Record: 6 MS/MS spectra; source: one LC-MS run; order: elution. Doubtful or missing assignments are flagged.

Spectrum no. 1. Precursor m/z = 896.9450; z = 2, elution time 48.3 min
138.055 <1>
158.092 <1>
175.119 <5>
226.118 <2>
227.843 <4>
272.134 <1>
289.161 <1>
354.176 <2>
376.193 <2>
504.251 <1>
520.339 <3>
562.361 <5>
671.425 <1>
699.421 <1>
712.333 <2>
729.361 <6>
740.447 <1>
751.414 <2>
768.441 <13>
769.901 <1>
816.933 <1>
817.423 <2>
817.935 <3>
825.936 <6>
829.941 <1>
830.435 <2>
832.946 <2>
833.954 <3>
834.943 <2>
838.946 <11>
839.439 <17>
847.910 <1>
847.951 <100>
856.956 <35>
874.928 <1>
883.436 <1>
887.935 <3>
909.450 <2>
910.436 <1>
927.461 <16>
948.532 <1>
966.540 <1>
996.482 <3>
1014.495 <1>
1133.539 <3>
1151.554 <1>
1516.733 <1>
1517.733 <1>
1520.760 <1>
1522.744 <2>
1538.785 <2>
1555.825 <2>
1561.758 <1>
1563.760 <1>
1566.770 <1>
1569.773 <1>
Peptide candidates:
#1 (tmtpro)-TRHS(ph)PTPQQSNR (0.99)
Theoretical neutral mass: 1791.8702 Da
Explained intensity: 60%
Precursor neutral mass: 1791.875 Da
Assigned peaks:
138.055 <1> [n/a]
158.092 <1> [y1-NH3]
175.119 <5> [y1]
226.118 <2> [PQ internal]
227.843 <4> [n/a]
272.134 <1> [y2-NH3]
289.161 <1> [y2]
354.176 <2> [PQQ internal]
376.193 <2> [y3]
504.251 <1> [y4]
520.339 <3> [n/a]
562.361 <5> [b2]
671.425 <1> [a3]
699.421 <1> [b3]
712.333 <2> [y6-NH3]
729.361 <6> [y6]
740.447 <1> [n/a]
751.414 <2> [n/a]
768.441 <13> [b4-H3PO4]
769.901 <1> [n/a]
816.933 <1> [n/a]
817.423 <2> [n/a]
817.935 <3> [n/a]
825.936 <6> [n/a]
829.941 <1> [n/a]
830.435 <2> [n/a]
832.946 <2> [n/a]
833.954 <3> [n/a]
834.943 <2> [n/a]
838.946 <11> [n/a]
839.439 <17> [n/a]
847.910 <1> [n/a]
847.951 <100> [p-H3PO4²⁺]
856.956 <35> [n/a]
874.928 <1> [n/a]
883.436 <1> [n/a]
887.935 <3> [p-H2O²⁺]
909.450 <2> [y8-H2O]
910.436 <1> [y8-NH3]
927.461 <16> [y8]
948.532 <1> [n/a]
966.540 <1> [b6-H3PO4]
996.482 <3> [y9-H3PO4]
1014.495 <1> [n/a]
1133.539 <3> [y10-H3PO4]
1151.554 <1> [n/a]
1516.733 <1> [n/a]
1517.733 <1> [n/a]
1520.760 <1> [n/a]
1522.744 <2> [n/a]
1538.785 <2> [n/a]
1555.825 <2> [n/a]
1561.758 <1> [n/a]
1563.760 <1> [n/a]
1566.770 <1> [n/a]
1569.773 <1> [n/a]

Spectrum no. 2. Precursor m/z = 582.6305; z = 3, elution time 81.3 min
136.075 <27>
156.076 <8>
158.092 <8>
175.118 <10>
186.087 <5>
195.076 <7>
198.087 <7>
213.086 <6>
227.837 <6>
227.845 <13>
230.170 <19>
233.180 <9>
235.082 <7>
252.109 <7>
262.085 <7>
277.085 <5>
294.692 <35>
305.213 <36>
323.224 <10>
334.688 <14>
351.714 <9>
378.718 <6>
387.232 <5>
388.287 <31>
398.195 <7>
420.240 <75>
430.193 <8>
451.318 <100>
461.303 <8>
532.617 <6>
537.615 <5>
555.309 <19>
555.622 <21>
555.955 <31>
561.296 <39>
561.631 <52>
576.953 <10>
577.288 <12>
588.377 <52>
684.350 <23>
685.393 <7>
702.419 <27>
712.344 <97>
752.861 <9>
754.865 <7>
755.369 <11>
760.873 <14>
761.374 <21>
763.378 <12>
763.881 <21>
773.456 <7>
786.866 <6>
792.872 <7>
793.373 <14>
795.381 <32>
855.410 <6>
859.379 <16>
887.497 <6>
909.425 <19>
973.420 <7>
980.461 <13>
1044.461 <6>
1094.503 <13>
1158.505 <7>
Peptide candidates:
#1 (tmtpro)-DYEM(ox)NANHK(tmtpro) (0.99)
Theoretical neutral mass: 1744.8700 Da
Explained intensity: 69%
Precursor neutral mass: 1744.870 Da
Assigned peaks:
136.075 <27> [Imm-Y]
156.076 <8> [n/a]
158.092 <8> [NA-CO internal]
175.118 <10> [n/a]
186.087 <5> [NA internal]
195.076 <7> [n/a]
198.087 <7> [n/a]
213.086 <6> [n/a]
227.837 <6> [n/a]
227.845 <13> [n/a]
230.170 <19> [n/a]
233.180 <9> [n/a]
235.082 <7> [n/a]
252.109 <7> [NH internal]
262.085 <7> [M(ox)N internal]
277.085 <5> [EM(ox) internal]
294.692 <35> [y2²⁺]
305.213 <36> [cleaved tag]
323.224 <10> [n/a]
334.688 <14> [n/a]
351.714 <9> [y3²⁺]
378.718 <6> [y4-NH3²⁺]
387.232 <5> [y4²⁺]
388.287 <31> [n/a]
398.195 <7> [n/a]
420.240 <75> [b1]
430.193 <8> [n/a]
451.318 <100> [y1]
461.303 <8> [n/a]
532.617 <6> [n/a]
537.615 <5> [n/a]
555.309 <19> [a2]
555.622 <21> [n/a]
555.955 <31> [n/a]
561.296 <39> [p-CH4SO³⁺]
561.631 <52> [p-CH4SO³⁺ isotope]
576.953 <10> [p-NH3³⁺]
577.288 <12> [p-NH3³⁺ isotope]
588.377 <52> [y2]
684.350 <23> [a3]
685.393 <7> [y3-NH3]
702.419 <27> [y3]
712.344 <97> [b3]
752.861 <9> [n/a]
754.865 <7> [n/a]
755.369 <11> [n/a]
760.873 <14> [n/a]
761.374 <21> [n/a]
763.378 <12> [n/a]
763.881 <21> [n/a]
773.456 <7> [y4]
786.866 <6> [n/a]
792.872 <7> [n/a]
793.373 <14> [n/a]
795.381 <32> [b4-CH4SO]
855.410 <6> [n/a]
859.379 <16> [b4]
887.497 <6> [y5]
909.425 <19> [b5-CH4SO]
973.420 <7> [b5]
980.461 <13> [b6-CH4SO]
1044.461 <6> [b6]
1094.503 <13> [b7-CH4SO]
1158.505 <7> [b7]

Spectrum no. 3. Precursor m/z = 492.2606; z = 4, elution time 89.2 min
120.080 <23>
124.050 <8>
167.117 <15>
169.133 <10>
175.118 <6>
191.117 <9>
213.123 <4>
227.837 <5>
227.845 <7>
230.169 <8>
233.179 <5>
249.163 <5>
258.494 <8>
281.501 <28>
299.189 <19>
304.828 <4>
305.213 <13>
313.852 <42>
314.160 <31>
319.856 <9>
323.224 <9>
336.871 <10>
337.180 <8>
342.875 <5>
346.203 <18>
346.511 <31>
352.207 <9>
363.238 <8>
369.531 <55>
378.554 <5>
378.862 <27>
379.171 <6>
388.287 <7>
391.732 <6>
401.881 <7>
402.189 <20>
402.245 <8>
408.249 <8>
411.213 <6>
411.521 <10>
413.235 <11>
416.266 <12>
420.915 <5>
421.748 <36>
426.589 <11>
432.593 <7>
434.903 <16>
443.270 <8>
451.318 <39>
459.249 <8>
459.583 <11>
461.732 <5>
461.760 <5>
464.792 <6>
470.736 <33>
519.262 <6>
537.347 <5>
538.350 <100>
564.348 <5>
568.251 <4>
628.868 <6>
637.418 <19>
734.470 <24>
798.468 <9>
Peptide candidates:
#1 (tmtpro)-S(ph)RSRS(ph)PPPVSK(tmtpro) (0.60)
#2 (tmtpro)-S(ph)RS(ph)RSPPPVSK(tmtpro) (0.20)
#3 (tmtpro)-SRS(ph)RS(ph)PPPVSK(tmtpro) (0.20)
Precursor neutral mass: 1965.013 Da
Assigned peaks (top candidate):
120.080 <23> [n/a]
124.050 <8> [n/a]
167.117 <15> [n/a]
169.133 <10> [n/a]
175.118 <6> [n/a]
191.117 <9> [n/a]
213.123 <4> [n/a]
227.837 <5> [n/a]
227.845 <7> [n/a]
230.169 <8> [n/a]
233.179 <5> [n/a]
249.163 <5> [n/a]
258.494 <8> [n/a]
281.501 <28> [n/a]
299.189 <19> [n/a]
304.828 <4> [n/a]
305.213 <13> [cleaved tag]
313.852 <42> [n/a]
314.160 <31> [n/a]
319.856 <9> [n/a]
323.224 <9> [n/a]
336.871 <10> [n/a]
337.180 <8> [n/a]
342.875 <5> [n/a]
346.203 <18> [n/a]
346.511 <31> [n/a]
352.207 <9> [n/a]
363.238 <8> [n/a]
369.531 <55> [n/a]
378.554 <5> [n/a]
378.862 <27> [n/a]
379.171 <6> [b6³⁺]
388.287 <7> [n/a]
391.732 <6> [n/a]
401.881 <7> [n/a]
402.189 <20> [n/a]
402.245 <8> [n/a]
408.249 <8> [n/a]
411.213 <6> [n/a]
411.521 <10> [b7³⁺]
413.235 <11> [n/a]
416.266 <12> [y5²⁺]
420.915 <5> [n/a]
421.748 <36> [n/a]
426.589 <11> [n/a]
432.593 <7> [n/a]
434.903 <16> [n/a]
443.270 <8> [n/a]
451.318 <39> [y1]
459.249 <8> [n/a]
459.583 <11> [n/a]
461.732 <5> [n/a]
461.760 <5> [n/a]
464.792 <6> [y6²⁺]
470.736 <33> [b5-H3PO4²⁺]
519.262 <6> [b6-H3PO4²⁺]
537.347 <5> [n/a]
538.350 <100> [y2]
564.348 <5> [n/a]
568.251 <4> [b6²⁺]
628.868 <6> [n/a]
637.418 <19> [y3]
734.470 <24> [y4]
798.468 <9> [n/a]

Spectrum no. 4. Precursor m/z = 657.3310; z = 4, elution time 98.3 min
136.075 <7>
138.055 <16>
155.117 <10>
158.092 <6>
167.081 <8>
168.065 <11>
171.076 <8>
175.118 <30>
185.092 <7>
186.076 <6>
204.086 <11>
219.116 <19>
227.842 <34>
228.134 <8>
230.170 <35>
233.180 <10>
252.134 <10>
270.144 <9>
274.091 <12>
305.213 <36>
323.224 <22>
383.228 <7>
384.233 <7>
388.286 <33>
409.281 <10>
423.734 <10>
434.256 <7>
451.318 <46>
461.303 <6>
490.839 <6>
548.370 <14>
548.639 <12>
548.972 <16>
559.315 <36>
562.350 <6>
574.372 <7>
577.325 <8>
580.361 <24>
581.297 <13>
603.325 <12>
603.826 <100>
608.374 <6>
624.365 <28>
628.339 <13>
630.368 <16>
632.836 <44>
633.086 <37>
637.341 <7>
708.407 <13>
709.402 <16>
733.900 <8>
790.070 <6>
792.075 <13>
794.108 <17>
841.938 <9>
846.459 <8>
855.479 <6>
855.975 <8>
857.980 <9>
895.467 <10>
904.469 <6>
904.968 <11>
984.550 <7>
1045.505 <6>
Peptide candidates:
#1 (tmtpro)-ETS(ph)VSK(tmtpro)EDTDHEEK(tmtpro) (0.35)
#2 (tmtpro)-ET(ph)SVSK(tmtpro)EDTDHEEK(tmtpro) (0.30)
#3 (tmtpro)-ETSVS(ph)K(tmtpro)EDTDHEEK(tmtpro) (0.20)
Precursor neutral mass: 2625.295 Da
Assigned peaks (top candidate):
136.075 <7> [n/a]
138.055 <16> [n/a]
155.117 <10> [n/a]
158.092 <6> [n/a]
167.081 <8> [n/a]
168.065 <11> [n/a]
171.076 <8> [n/a]
175.118 <30> [n/a]
185.092 <7> [n/a]
186.076 <6> [n/a]
204.086 <11> [n/a]
219.116 <19> [n/a]
227.842 <34> [n/a]
228.134 <8> [n/a]
230.170 <35> [n/a]
233.180 <10> [n/a]
252.134 <10> [n/a]
270.144 <9> [n/a]
274.091 <12> [n/a]
305.213 <36> [cleaved tag]
323.224 <22> [n/a]
383.228 <7> [n/a]
384.233 <7> [n/a]
388.286 <33> [n/a]
409.281 <10> [n/a]
423.734 <10> [y4²⁺]
434.256 <7> [b1]
451.318 <46> [y1]
461.303 <6> [n/a]
490.839 <6> [n/a]
548.370 <14> [n/a]
548.639 <12> [n/a]
548.972 <16> [n/a]
559.315 <36> [n/a]
562.350 <6> [y2-H2O]
574.372 <7> [n/a]
577.325 <8> [n/a]
580.361 <24> [y2]
581.297 <13> [n/a]
603.325 <12> [n/a]
603.826 <100> [n/a]
608.374 <6> [n/a]
624.365 <28> [n/a]
628.339 <13> [n/a]
630.368 <16> [n/a]
632.836 <44> [p-H3PO4⁴⁺]
633.086 <37> [p-H3PO4⁴⁺ isotope]
637.341 <7> [n/a]
708.407 <13> [n/a]
709.402 <16> [y3]
733.900 <8> [b8-H3PO4²⁺]
790.070 <6> [n/a]
792.075 <13> [n/a]
794.108 <17> [n/a]
841.938 <9> [b10-H3PO4²⁺]
846.459 <8> [y4]
855.479 <6> [n/a]
855.975 <8> [n/a]
857.980 <9> [n/a]
895.467 <10> [n/a]
904.469 <6> [y10-H2O²⁺]
904.968 <11> [y10-H2O²⁺ isotope]
984.550 <7> [n/a]
1045.505 <6> [y6-NH3]

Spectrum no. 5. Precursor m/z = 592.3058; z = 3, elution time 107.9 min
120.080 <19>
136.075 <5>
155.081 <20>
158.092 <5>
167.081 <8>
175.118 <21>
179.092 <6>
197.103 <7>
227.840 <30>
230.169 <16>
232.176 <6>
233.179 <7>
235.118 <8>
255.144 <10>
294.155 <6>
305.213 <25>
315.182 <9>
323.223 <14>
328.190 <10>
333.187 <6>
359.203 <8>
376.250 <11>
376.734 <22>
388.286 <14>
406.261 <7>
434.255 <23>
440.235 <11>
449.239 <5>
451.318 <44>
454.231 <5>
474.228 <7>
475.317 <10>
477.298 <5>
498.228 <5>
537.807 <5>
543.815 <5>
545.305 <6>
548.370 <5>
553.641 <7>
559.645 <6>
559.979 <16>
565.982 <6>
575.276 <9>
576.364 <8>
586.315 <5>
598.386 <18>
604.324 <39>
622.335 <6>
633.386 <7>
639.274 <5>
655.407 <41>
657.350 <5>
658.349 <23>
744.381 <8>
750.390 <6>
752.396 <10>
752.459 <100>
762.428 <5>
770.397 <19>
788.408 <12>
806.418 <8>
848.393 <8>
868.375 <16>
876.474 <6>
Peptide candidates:
#1 (tmtpro)-ETS(ph)PSHPGFK(tmtpro) (0.80)
#2 (tmtpro)-ET(ph)SPSHPGFK(tmtpro) (0.10)
#3 (tmtpro)-ETSPS(ph)HPGFK(tmtpro) (0.05)
Precursor neutral mass: 1773.896 Da
Assigned peaks (top candidate):
120.080 <19> [Imm-F]
136.075 <5> [n/a]
155.081 <20> [PG internal]
158.092 <5> [n/a]
167.081 <8> [n/a]
175.118 <21> [n/a]
179.092 <6> [n/a]
197.103 <7> [n/a]
227.840 <30> [n/a]
230.169 <16> [n/a]
232.176 <6> [n/a]
233.179 <7> [n/a]
235.118 <8> [HP internal]
255.144 <10> [n/a]
294.155 <6> [n/a]
305.213 <25> [cleaved tag]
315.182 <9> [n/a]
323.223 <14> [n/a]
328.190 <10> [n/a]
333.187 <6> [n/a]
359.203 <8> [n/a]
376.250 <11> [n/a]
376.734 <22> [y4²⁺]
388.286 <14> [n/a]
406.261 <7> [a1]
434.255 <23> [b1]
440.235 <11> [n/a]
449.239 <5> [n/a]
451.318 <44> [y1]
454.231 <5> [n/a]
474.228 <7> [n/a]
475.317 <10> [n/a]
477.298 <5> [n/a]
498.228 <5> [n/a]
537.807 <5> [n/a]
543.815 <5> [n/a]
545.305 <6> [n/a]
548.370 <5> [n/a]
553.641 <7> [n/a]
559.645 <6> [p-H3PO4³⁺]
559.979 <16> [n/a]
565.982 <6> [n/a]
575.276 <9> [n/a]
576.364 <8> [n/a]
586.315 <5> [n/a]
598.386 <18> [y2]
604.324 <39> [b3-H3PO4]
622.335 <6> [y9-H3PO4²⁺]
633.386 <7> [n/a]
639.274 <5> [n/a]
655.407 <41> [y3]
657.350 <5> [n/a]
658.349 <23> [n/a]
744.381 <8> [n/a]
750.390 <6> [n/a]
752.396 <10> [n/a]
752.459 <100> [y4]
762.428 <5> [n/a]
770.397 <19> [n/a]
788.408 <12> [b5-H3PO4]
806.418 <8> [n/a]
848.393 <8> [n/a]
868.375 <16> [b5-H2O]
876.474 <6> [n/a]

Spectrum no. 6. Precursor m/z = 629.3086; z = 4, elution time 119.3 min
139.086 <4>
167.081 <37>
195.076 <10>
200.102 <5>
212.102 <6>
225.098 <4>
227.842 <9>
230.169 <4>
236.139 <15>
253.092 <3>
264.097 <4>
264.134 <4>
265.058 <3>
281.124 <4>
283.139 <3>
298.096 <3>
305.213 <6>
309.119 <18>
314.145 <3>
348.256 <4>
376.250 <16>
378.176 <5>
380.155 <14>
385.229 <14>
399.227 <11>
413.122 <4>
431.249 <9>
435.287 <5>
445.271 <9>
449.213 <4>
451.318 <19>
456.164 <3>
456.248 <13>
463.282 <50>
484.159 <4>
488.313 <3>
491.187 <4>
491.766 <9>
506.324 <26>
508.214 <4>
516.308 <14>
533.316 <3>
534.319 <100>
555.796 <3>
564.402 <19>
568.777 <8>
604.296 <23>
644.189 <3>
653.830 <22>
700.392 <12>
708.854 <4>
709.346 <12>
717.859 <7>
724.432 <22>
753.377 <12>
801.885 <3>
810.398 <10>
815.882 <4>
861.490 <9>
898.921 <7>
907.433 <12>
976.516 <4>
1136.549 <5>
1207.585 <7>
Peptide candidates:
#1 (tmtpro)-ASAPS(ph)PNAQVAC(cam)DHC(cam)LK(tmtpro) (0.99)
Theoretical neutral mass: 2513.2053 Da
Explained intensity: 68%
Precursor neutral mass: 2513.205 Da
Assigned peaks:
139.086 <4> [n/a]
167.081 <37> [n/a]
195.076 <10> [n/a]
200.102 <5> [AQ internal]
212.102 <6> [PN internal]
225.098 <4> [DH-CO internal]
227.842 <9> [n/a]
230.169 <4> [n/a]
236.139 <15> [n/a]
253.092 <3> [DH internal]
264.097 <4> [n/a]
264.134 <4> [n/a]
265.058 <3> [PS(ph) internal]
281.124 <4> [n/a]
283.139 <3> [PNA internal]
298.096 <3> [HC(cam) internal]
305.213 <6> [cleaved tag]
309.119 <18> [n/a]
314.145 <3> [NAQ internal]
348.256 <4> [a1]
376.250 <16> [b1]
378.176 <5> [n/a]
380.155 <14> [n/a]
385.229 <14> [n/a]
399.227 <11> [n/a]
413.122 <4> [C(cam)DH internal]
431.249 <9> [y4²⁺]
435.287 <5> [a2]
445.271 <9> [b2-H2O]
449.213 <4> [n/a]
451.318 <19> [y1]
456.164 <3> [n/a]
456.248 <13> [n/a]
463.282 <50> [b2]
484.159 <4> [AC(cam)DH internal]
488.313 <3> [n/a]
491.187 <4> [n/a]
491.766 <9> [n/a]
506.324 <26> [a3]
508.214 <4> [n/a]
516.308 <14> [b3-H2O]
533.316 <3> [n/a]
534.319 <100> [b3]
555.796 <3> [n/a]
564.402 <19> [y2]
568.777 <8> [y6²⁺]
604.296 <23> [y7²⁺]
644.189 <3> [n/a]
653.830 <22> [y8²⁺]
700.392 <12> [b5-H3PO4]
708.854 <4> [y9-H2O²⁺]
709.346 <12> [y9-NH3²⁺]
717.859 <7> [y9²⁺]
724.432 <22> [y3]
753.377 <12> [y10²⁺]
801.885 <3> [y11-NH3²⁺]
810.398 <10> [y11²⁺]
815.882 <4> [n/a]
861.490 <9> [y4]
898.921 <7> [n/a]
907.433 <12> [n/a]
976.516 <4> [y5]
1136.549 <5> [y6]
1207.585 <7> [y7]

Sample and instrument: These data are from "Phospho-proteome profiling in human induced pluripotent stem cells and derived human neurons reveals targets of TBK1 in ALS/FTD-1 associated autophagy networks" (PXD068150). Sample: Homo sapiens. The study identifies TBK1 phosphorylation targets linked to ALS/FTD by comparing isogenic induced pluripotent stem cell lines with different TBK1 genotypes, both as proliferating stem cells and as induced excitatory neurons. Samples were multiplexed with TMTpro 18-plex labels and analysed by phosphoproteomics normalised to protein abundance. The enzyme used for digestion was trypsin. Tandem mass spectra were obtained by HCD.